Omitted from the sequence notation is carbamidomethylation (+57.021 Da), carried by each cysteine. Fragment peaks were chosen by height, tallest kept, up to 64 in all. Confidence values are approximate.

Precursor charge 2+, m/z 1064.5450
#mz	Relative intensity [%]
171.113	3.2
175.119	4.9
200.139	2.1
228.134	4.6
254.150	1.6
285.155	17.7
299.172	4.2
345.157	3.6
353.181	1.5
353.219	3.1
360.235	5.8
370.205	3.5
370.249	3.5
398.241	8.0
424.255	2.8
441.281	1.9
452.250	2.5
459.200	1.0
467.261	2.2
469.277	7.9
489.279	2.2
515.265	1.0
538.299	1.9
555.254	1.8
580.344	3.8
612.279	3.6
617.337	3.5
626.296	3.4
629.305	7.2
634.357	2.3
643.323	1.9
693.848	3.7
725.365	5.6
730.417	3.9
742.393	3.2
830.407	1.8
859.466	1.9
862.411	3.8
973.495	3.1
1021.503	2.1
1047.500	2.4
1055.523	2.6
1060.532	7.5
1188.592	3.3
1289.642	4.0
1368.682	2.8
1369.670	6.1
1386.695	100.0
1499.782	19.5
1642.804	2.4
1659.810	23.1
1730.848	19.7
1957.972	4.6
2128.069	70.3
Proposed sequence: AVNLACLPTQSNEIQEGKR, 0.99
Modifications: only the fixed ones; Formula: C88H150N28O31S; Monoisotopic mass: 2127.0743 Da; Matched intensity: 89%; Observed mass: 2127.075 Da
Peak assignments: {"1386.695": "y12", "2128.069": "parent", "1659.810": "y14", "1730.848": "y15", "1499.782": "y13", "285.155": "b3", "398.241": "b4", "469.277": "b5", "1060.532": "y9", "629.305": "b6", "1369.670": "y12-NH3", "360.235": "y3", "725.365": "b7-NH3", "175.119": "y1", "1957.972": "y17", "228.134": "internal-NL", "299.172": "internal-NLA", "1289.642": "y11", "730.417": "y6", "693.848": "y12 2+", "345.157": "internal-LAC", "612.279": "b6-NH3", "617.337": "y5", "1188.592": "y10", "171.113": "b2", "742.393": "b7", "973.495": "y8", "1368.682": "y12-H2O", "452.250": "b5-NH3", "489.279": "y4", "200.139": "internal-NL-CO", "859.466": "y7", "441.281": "a5", "830.407": "y14 2+", "459.200": "internal-NLAC"}

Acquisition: The sample derives from Nematostella vectensis. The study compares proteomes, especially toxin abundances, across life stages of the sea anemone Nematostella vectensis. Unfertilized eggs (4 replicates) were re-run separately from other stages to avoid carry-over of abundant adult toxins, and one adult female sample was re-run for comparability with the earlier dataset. Cleaved with trypsin. MS instrument: Q Exactive. The peak lists were processed by MaxQuant, which moves fragments of known charge to their 1+ m/z.